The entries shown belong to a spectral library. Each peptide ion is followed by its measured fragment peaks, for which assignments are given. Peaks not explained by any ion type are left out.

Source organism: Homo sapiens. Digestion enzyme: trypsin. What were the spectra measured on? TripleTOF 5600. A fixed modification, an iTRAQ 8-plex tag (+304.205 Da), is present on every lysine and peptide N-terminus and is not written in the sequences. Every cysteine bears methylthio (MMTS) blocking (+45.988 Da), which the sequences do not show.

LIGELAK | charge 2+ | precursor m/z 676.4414
(305.21, 16) "cleaved tag",
(390.31, 5) "a1",
(418.30, 37) "b1",
(451.32, 23) "y1",
(522.36, 11) "y2",
(531.37, 17) "b2",
(635.44, 4) "y3",
(667.45, 4) "p-H2O²⁺",
(717.44, 11) "b4",
(821.50, 9) "y5",
(901.58, 5) "b6",
(934.60, 12) "y6",
(1351.88, 100) "p"
Probability correct: 0.90

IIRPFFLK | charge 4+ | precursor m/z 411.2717
(344.25, 9) "b3²⁺",
(390.30, 5) "a1",
(392.77, 4) "b4²⁺",
(418.30, 27) "b1",
(451.31, 100) "y1",
(531.39, 7) "b2",
(564.40, 10) "y2",
(670.45, 6) "b3-NH3",
(767.51, 4) "b4-NH3",
(931.60, 7) "b5",
(1050.68, 42) "a6",
(1078.67, 26) "b6"
Probability correct: 0.99